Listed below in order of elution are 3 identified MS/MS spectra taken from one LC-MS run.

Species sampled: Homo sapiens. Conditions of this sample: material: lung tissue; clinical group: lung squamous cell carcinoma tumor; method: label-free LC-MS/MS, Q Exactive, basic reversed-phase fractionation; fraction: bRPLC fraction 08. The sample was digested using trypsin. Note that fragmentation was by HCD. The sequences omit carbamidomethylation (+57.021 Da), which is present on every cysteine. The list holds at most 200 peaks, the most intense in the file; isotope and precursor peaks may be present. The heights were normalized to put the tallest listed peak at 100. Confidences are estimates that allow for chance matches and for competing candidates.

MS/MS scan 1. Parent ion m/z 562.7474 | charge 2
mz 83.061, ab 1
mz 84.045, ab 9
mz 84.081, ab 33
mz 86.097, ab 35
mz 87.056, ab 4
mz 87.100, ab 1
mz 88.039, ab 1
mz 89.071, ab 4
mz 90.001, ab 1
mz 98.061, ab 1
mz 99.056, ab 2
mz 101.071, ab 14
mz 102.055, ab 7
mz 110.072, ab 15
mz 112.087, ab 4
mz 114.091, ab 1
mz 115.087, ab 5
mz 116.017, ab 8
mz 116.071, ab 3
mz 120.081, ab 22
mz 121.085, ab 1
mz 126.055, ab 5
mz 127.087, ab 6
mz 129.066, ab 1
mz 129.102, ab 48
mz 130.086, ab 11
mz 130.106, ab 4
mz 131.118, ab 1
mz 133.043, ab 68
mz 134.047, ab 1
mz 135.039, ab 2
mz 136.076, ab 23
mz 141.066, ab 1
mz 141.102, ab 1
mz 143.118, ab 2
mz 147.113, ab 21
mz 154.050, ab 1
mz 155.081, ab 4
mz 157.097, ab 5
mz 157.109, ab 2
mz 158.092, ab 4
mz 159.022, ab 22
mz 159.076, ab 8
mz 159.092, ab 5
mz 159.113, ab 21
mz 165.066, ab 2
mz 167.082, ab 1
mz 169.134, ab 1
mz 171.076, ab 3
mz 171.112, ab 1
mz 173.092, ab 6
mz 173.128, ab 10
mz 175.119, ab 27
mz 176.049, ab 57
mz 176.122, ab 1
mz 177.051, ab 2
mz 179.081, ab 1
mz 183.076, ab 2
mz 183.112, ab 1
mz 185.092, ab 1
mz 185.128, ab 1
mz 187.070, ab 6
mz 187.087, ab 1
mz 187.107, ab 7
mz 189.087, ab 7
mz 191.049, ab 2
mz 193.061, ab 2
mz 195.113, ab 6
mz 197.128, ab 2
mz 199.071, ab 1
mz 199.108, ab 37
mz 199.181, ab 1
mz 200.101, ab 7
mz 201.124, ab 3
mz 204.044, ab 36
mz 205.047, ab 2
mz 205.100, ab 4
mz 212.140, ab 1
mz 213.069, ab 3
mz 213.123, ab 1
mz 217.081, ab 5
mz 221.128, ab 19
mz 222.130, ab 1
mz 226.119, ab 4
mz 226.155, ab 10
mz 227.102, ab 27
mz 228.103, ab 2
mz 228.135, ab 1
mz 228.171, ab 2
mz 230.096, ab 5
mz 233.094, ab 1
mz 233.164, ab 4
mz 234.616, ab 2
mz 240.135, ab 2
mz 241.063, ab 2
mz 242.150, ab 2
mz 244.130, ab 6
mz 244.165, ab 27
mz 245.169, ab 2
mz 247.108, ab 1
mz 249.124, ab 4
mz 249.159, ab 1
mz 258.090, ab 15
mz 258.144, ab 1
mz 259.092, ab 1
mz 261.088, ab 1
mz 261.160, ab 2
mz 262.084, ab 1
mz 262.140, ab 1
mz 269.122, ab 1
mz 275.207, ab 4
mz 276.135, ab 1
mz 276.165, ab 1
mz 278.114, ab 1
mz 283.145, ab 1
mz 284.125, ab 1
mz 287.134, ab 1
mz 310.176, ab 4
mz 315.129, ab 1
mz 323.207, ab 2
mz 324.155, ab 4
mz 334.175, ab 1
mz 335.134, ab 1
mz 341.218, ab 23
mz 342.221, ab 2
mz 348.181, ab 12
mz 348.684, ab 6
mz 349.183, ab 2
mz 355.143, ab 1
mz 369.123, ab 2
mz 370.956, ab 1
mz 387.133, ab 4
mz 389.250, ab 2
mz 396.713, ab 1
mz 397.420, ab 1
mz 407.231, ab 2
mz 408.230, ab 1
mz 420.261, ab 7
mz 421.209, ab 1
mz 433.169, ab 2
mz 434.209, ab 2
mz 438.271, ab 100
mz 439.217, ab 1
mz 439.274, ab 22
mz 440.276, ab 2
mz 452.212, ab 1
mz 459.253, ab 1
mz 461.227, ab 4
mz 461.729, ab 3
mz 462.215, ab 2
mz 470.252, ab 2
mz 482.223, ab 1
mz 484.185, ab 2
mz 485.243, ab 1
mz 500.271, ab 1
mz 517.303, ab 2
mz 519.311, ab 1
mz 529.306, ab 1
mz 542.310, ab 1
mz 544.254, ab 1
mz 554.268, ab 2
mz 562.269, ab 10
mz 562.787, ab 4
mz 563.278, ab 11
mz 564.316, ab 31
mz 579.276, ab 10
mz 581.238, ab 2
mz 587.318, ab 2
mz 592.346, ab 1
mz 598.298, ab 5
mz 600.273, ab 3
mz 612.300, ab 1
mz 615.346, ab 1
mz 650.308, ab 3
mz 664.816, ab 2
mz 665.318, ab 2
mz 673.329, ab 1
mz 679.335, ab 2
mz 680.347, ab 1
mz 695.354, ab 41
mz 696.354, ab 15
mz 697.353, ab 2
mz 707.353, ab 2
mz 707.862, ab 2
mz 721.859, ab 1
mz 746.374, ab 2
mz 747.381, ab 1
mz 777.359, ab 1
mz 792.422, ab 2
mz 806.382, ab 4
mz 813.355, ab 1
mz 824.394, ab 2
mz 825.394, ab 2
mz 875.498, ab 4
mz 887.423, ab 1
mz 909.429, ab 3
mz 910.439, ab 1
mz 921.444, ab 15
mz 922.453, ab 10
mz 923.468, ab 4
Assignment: (+43.01)-CPEPCPPPK
Est. probability: 99%
Theoretical neutral mass: 1123.4791 Da | Error: +1.1 ppm
Marked peaks:
| m/z | ion |
|---|---|
| 147.113 | y1 |
| 244.165 | y2 |
| 341.218 | y3 |
| 438.271 | y4 |
| 598.298 | y5 |
| 695.354 | y6 |
| 348.181 | y6++ |
| 824.394 | y7 |
| 921.444 | y8 |
| 461.227 | y8++ |
| 204.044 | b1 |
| 129.102 | y1-H2O |
| 130.086 | y1-NH3 |
| 226.155 | y2-H2O |
| 323.207 | y3-H2O |
| 420.261 | y4-H2O |
| 806.382 | y7-H2O |
| 176.049 | a1 |
| 324.155 | internal PEP |
| 355.143 | internal PCP |
| 369.123 | internal EPC-H2O |
| 387.133 | internal EPC |
| 484.185 | internal PEPC |
| 581.238 | internal PEPCP |
| 84.045 | Imm-E-H2O |
| 84.081 | Imm-K-NH3 |
| 102.055 | Imm-E |
| 133.043 | Imm-C(cam) |
| 130.106 | y1-H2O 13C |
| 134.047 | Imm-C(cam) 13C |
| 177.051 | a1 13C |
| 205.047 | b1 13C |
| 245.169 | y2 13C |
| 342.221 | y3 13C |
| 348.684 | y6++ 13C |
| 349.183 | y6++ 13C2 |
| 439.274 | y4 13C |
| 440.276 | y4 13C2 |
| 461.729 | y8++ 13C |
| 696.354 | y6 13C |
| 697.353 | y6 13C2 |
| 922.453 | y8 13C |

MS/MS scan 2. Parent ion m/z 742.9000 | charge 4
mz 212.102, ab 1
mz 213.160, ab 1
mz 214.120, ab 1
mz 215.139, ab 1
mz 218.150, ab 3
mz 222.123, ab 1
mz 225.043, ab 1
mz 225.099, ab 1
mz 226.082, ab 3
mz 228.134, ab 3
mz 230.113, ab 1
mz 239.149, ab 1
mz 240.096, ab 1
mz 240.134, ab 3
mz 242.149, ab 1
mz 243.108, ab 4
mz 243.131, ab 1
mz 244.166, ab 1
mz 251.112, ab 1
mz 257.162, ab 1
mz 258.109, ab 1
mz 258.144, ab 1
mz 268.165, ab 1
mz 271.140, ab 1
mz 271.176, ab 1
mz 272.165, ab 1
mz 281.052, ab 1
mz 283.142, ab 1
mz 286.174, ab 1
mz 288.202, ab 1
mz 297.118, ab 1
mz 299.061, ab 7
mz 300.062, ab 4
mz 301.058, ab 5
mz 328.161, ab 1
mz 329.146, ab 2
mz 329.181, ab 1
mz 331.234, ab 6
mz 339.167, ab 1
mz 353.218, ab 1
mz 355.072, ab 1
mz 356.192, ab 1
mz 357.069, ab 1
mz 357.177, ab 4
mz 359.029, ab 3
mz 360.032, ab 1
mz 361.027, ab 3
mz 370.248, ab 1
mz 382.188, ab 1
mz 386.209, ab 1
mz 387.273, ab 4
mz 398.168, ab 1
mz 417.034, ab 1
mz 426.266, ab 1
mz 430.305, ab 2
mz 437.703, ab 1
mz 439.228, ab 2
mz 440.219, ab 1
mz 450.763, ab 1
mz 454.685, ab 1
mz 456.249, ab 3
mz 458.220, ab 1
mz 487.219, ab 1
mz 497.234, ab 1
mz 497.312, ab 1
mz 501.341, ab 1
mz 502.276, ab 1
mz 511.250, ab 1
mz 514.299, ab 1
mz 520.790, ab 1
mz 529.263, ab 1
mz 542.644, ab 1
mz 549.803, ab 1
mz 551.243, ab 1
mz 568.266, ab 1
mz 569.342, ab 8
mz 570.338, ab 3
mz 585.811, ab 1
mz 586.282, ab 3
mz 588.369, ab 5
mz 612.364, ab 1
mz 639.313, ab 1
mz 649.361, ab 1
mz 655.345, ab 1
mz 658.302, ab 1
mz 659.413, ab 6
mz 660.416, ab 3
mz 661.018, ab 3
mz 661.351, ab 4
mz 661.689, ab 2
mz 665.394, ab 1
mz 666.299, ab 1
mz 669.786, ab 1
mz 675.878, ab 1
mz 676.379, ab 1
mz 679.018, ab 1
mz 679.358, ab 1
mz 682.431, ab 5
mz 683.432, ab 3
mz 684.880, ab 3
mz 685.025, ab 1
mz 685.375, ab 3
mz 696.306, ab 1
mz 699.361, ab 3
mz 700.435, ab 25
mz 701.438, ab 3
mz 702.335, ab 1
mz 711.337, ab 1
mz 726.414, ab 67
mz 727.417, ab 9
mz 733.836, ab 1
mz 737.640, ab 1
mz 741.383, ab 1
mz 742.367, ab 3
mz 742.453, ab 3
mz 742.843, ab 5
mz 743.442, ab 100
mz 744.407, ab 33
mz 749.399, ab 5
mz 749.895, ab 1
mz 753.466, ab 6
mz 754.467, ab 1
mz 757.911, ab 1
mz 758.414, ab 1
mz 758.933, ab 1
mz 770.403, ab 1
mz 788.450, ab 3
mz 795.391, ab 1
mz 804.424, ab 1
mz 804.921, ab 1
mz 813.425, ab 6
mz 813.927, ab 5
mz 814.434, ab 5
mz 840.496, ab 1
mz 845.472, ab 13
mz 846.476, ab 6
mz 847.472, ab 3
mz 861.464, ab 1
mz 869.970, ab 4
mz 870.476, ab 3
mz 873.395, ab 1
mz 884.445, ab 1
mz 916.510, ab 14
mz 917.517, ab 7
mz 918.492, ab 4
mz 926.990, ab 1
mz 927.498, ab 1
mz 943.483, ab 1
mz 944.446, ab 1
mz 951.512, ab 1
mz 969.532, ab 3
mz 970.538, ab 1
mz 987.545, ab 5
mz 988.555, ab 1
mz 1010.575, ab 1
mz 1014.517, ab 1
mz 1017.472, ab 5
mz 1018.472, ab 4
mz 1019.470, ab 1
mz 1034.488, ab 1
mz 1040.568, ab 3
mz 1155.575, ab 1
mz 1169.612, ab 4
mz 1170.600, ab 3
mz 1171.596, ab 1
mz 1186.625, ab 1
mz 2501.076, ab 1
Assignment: KQAQILASEAEKAEQINQAAGEASAVLAK via the M+1 peak
Est. probability: 90%
Theoretical neutral mass: 2966.5673 Da
Marked peaks:
| m/z | ion |
|---|---|
| 218.150 | y2 |
| 331.234 | y3 |
| 430.305 | y4 |
| 501.341 | y5 |
| 588.369 | y6 |
| 659.413 | y7 |
| 788.450 | y8 |
| 845.472 | y9 |
| 916.510 | y10 |
| 987.545 | y11 |
| 257.162 | b2 |
| 456.249 | b4 |
| 569.342 | b5 |
| 682.431 | b6 |
| 753.466 | b7 |
| 840.496 | b8 |
| 969.532 | b9 |
| 1040.568 | b10 |
| 520.790 | b10++ |
| 1169.612 | b11 |
| 649.361 | b12++ |
| 684.880 | b13++ |
| 749.399 | b14++ |
| 813.425 | b15++ |
| 869.970 | b16++ |
| 926.990 | b17++ |
| 661.018 | b18+++ |
| 770.403 | b22+++ |
| 286.174 | y6-NH3++ |
| 386.209 | y8-NH3++ |
| 549.803 | y12-NH3++ |
| 239.149 | b2-H2O |
| 240.134 | b2-NH3 |
| 439.228 | b4-NH3 |
| 665.394 | b6-NH3 |
| 951.512 | b9-H2O |
| 675.878 | b13-H2O++ |
| 804.424 | b15-H2O++ |
| 804.921 | b15-NH3++ |
| 861.464 | b16-NH3++ |
| 918.492 | b17-NH3++ |
| 212.102 | internal ASA-H2O |
| 213.160 | internal VL |
| 228.134 | internal IN |
| 230.113 | internal ASA |
| 240.096 | internal EQ-H2O |
| 242.149 | internal QI |
| 243.108 | internal NQ |
| 258.109 | internal EQ |
| 258.144 | internal EK |
| 271.140 | internal QAA |
| 328.161 | internal QAQ |
| 329.146 | internal AEQ |
| 329.181 | internal AEK |
| 356.192 | internal QIN |
| 660.416 | y7 13C |
| 661.351 | b18+++ 13C |
| 661.689 | b18+++ 13C2 |
| 676.379 | b13-H2O++ 13C |
| 683.432 | b6 13C |
| 749.895 | b14++ 13C |
| 754.467 | b7 13C |
| 813.927 | b15++ 13C |
| 814.434 | b15++ 13C2 |
| 846.476 | y9 13C |
| 847.472 | y9 13C2 |
| 870.476 | b16++ 13C |
| 917.517 | y10 13C |
| 927.498 | b17++ 13C |
| 970.538 | b9 13C |
| 988.555 | y11 13C |

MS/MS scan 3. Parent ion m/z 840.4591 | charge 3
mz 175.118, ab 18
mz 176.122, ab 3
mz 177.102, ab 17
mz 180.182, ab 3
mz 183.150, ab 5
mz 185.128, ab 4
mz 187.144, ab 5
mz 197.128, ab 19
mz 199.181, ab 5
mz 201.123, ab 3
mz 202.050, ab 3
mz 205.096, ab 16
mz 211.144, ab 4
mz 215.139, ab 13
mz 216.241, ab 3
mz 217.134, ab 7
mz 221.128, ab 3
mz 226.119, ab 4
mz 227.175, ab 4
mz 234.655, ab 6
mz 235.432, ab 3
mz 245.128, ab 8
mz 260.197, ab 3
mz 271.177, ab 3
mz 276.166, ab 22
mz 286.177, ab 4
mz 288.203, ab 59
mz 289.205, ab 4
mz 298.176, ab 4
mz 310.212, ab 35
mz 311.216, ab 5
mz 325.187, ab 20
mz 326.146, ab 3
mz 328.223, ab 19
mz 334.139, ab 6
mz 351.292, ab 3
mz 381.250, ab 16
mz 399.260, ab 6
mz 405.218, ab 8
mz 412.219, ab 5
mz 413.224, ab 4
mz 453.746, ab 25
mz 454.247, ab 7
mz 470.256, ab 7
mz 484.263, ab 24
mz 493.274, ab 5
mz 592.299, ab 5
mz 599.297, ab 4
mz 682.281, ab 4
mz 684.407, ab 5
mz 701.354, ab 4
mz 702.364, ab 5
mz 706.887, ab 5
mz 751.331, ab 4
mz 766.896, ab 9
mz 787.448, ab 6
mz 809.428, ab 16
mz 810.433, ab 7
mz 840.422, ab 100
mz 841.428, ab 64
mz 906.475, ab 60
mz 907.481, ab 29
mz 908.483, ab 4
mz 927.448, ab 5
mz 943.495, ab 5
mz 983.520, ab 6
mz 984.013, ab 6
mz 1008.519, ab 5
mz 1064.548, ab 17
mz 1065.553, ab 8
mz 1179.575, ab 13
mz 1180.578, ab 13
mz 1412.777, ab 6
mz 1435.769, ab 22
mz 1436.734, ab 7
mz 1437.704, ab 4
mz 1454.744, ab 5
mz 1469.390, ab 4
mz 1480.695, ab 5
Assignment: LTLLAPLNSVFK(+43.01)DGTPPIDAHTR
Est. probability: 85%
Theoretical neutral mass: 2518.3544 Da | Error: +0.4 ppm
Marked peaks:
| m/z | ion |
|---|---|
| 175.118 | y1 |
| 276.166 | y2 |
| 484.263 | y4 |
| 809.428 | y7 |
| 405.218 | y7++ |
| 906.475 | y8 |
| 453.746 | y8++ |
| 1064.548 | y10 |
| 1179.575 | y11 |
| 215.139 | b2 |
| 328.223 | b3 |
| 197.128 | b2-H2O |
| 310.212 | b3-H2O |
| 187.144 | a2 |
| 183.150 | internal PL-CO |
| 185.128 | internal LA |
| 199.181 | internal LL-CO |
| 211.144 | internal PL |
| 227.175 | internal LL |
| 325.187 | internal PLN |
| 399.260 | internal TLLA |
| 412.219 | internal PLNS |
| 176.122 | y1 13C |
| 311.216 | b3-H2O 13C |
| 454.247 | y8++ 13C |
| 810.433 | y7 13C |
| 907.481 | y8 13C |
| 908.483 | y8 13C2 |
| 1065.553 | y10 13C |
| 1180.578 | y11 13C |